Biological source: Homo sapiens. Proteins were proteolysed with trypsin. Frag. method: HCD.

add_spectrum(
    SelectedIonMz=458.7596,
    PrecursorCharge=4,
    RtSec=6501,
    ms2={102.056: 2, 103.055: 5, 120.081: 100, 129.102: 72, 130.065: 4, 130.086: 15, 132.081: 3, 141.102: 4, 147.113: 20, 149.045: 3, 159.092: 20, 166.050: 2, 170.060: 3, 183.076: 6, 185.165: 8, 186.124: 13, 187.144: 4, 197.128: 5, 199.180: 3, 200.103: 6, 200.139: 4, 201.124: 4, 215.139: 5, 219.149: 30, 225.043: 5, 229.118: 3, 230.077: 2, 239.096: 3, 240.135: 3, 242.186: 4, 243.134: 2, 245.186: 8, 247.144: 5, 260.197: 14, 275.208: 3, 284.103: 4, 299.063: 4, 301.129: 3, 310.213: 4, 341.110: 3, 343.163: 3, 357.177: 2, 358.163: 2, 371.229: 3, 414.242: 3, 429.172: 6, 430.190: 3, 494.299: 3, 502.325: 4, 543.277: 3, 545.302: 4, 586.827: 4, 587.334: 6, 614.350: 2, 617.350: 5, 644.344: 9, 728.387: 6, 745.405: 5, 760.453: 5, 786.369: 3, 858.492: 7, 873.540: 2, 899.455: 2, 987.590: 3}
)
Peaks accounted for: y1 +K at 147.113, y2 +L at 260.197, y4 +LE at 502.325, y5 +D at 617.350, y6 +Q at 745.405, y7 +L at 858.492, y10^2 +GEK at 586.827, y11^2 +N(deam) at 644.344, b2 +FV at 247.144, y1-18 at 129.102, y1-17 at 130.086, y2-18 at 242.186, y3-18 at 371.229, y6-17 at 728.387, a2 at 219.149, int. GK at 186.124, int. DL-28 at 201.124, int. LE-28 at 215.139, int. DL at 229.118, int. LE at 243.134, int. LQD at 357.177, int. DLE at 358.163, int. KN(deam)GE at 430.190, immonium E at 102.056, immonium F at 120.081, y10^2 M+1 at 587.334
Best match: FVIGKN(deam)GEKLQDLELK
Reliability: 0.99
Alternative assignments: none
Formula: C83H138N20O26
Precursor mass error: +0.1 ppm
Matched intensity: 68%
Bond coverage: 9 of 15
Protein: Vigilin (HDLBP, Q00341)
Observed mass: 1831.009 Da
Order not shown by the fragments: F1-V2, I3-K5, G7-K9, L13-E14